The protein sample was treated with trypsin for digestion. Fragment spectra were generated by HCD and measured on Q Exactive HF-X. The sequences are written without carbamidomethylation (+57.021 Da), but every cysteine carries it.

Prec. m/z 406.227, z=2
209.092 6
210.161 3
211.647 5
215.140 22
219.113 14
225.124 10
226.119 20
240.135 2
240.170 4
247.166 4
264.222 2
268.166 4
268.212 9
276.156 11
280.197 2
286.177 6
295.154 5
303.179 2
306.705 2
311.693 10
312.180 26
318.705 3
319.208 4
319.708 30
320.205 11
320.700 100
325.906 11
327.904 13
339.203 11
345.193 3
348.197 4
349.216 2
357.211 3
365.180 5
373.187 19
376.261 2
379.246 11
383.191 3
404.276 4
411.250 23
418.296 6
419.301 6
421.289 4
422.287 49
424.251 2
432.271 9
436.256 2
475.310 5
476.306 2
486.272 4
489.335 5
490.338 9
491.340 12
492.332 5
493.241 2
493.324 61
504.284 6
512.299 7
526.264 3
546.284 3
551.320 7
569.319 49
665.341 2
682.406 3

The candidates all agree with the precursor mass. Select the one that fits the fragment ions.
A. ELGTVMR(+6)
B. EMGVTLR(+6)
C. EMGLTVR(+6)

A

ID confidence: 0.99
Identified fragments: {"215.140": "a2", "225.124": "b2-H2O", "276.156": "y5-H2O(2+)", "295.154": "y2-NH3", "312.180": "y2", "383.191": "b4-H2O", "411.250": "y3", "512.299": "y4", "569.319": "y5", "682.406": "y6"}